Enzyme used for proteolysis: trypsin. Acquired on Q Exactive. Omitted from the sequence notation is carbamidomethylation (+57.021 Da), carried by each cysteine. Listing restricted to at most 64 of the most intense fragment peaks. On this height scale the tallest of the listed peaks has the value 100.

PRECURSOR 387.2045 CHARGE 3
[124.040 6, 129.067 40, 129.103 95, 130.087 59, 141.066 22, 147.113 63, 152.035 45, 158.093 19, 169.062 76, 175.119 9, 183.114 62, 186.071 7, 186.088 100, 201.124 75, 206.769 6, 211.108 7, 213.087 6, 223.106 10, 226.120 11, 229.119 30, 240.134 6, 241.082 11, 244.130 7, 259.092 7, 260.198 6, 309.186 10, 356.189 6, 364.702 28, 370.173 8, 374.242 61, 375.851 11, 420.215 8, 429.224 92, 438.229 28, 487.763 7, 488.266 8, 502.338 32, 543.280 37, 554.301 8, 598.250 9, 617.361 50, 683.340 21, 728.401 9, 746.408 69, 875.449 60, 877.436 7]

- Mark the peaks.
  - y1 +K, 147.113
- y2 +I, 260.198
- y4 +GG, 374.242
- y5 +K, 502.338
- y6 +D, 617.361
- y6^2, 309.186
- y7 +E, 746.408
- y8 +E, 875.449
- y8^2, 438.229
- y9^2 +V, 487.763
- b2 +GQ, 186.088
- y1-H2O, 129.103
- y1-NH3, 130.087
- y7-H2O, 728.401
- y7-H2O^2, 364.702
- y8-H2O^2, 429.224
- y10-NH3^2, 543.280
- b2-NH3, 169.062
- a2, 158.093
- int. VE-CO, 201.124
- int. VE-H2O, 211.108
- int. VE, 229.119
- int. EE-H2O, 241.082
- int. DK, 244.130
- int. EE, 259.092
- y9^2 13C, 488.266

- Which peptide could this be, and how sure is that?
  {"GQVEEDKGGIK": "99%"}

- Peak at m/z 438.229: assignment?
  Identity of m/z 438.229: y8^2 - the last 8 residues (EEDKGGIK), charge 2+.

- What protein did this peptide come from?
  Monodehydroascorbate reductase 1, peroxisomal (MDAR1, Q9LFA3), residues 270 to 280; the same sequence is also encoded elsewhere (other genes: 1).

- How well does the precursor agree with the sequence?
  The m/z calculates to 387.2033, so the error is +3.1 ppm.